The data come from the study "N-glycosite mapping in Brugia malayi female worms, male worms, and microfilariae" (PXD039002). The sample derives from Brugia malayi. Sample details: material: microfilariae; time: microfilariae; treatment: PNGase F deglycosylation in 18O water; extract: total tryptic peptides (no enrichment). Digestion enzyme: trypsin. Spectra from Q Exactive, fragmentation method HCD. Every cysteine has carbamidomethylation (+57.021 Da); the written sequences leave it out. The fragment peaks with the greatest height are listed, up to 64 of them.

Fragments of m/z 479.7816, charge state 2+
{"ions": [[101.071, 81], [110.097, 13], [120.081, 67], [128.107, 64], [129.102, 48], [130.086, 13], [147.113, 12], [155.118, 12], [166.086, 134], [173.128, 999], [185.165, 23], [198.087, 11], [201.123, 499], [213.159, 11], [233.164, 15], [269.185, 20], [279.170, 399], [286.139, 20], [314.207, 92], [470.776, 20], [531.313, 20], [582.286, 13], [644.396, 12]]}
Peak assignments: 147.11 (y1) | 531.31 (y5) | 644.40 (y6) | 129.10 (y1-18) | 130.09 (y1-17) | 198.09 (b2-18) | 582.29 (b6-18) | 101.07 (a1) | 470.78 (precursor-18(2+))
Sequence: QSVLGDLVK - 90%
Molecular formula: C42H75N11O14 | Mass error: -0.9 ppm | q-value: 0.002 | Measured neutral mass: 957.549 Da | Order taken from the database: Q1-V3, G5-V8